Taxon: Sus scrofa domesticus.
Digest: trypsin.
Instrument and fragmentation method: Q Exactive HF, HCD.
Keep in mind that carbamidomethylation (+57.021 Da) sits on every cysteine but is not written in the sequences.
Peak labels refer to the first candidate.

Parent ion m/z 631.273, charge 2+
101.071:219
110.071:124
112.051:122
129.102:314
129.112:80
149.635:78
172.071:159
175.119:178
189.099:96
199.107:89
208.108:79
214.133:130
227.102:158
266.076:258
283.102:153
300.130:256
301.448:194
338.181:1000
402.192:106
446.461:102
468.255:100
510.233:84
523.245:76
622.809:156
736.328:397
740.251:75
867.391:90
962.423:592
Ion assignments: 101.071 immonium Q, 129.112 immonium R, 172.071 b2, 175.119 y1, 199.107 int. PE-CO, 227.102 int. PE, 283.102 b3-NH3, 300.130 b3, 338.181 y2, 510.233 y4, 736.328 y6, 962.423 y8
Shortlist:
#1 NGQPEPEGN[Deamidated]YR	near certain
Calculated mass: 1260.5371 Da | Backbone bonds with an ion: 6 of 10 | Residues whose order the peaks leave open: N1-G2, P4-E5, P6-E7, G8-N9